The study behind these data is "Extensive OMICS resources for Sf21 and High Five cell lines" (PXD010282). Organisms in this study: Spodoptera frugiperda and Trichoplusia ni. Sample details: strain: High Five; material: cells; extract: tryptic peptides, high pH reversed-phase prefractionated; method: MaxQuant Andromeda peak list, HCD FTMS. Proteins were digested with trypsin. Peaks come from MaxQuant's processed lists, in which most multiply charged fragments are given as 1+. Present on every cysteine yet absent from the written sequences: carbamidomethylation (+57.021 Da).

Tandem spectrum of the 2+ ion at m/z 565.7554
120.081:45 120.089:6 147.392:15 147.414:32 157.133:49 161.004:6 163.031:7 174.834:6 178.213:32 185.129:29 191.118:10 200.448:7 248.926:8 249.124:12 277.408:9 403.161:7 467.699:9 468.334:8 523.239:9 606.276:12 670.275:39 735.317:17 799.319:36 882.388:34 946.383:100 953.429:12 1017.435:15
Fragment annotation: y5 = 523.239 | y6 = 670.275 | y7 = 799.319 | y8 = 946.383 | y9 = 1017.435 | b2 = 185.129 | y6-64 = 606.276 | y7-64 = 735.317 | y8-64 = 882.388 | y9-64 = 953.429 | a2 = 157.133 | immonium F = 120.081
Best match: LAFEM[Oxidation]DSSSK
Match confidence: 99%
Molecular formula: C47H75N11O19S
Calculated monoisotopic mass: 1129.4961 Da
Intensity explained: 70%
Bonds covered: 5 of 9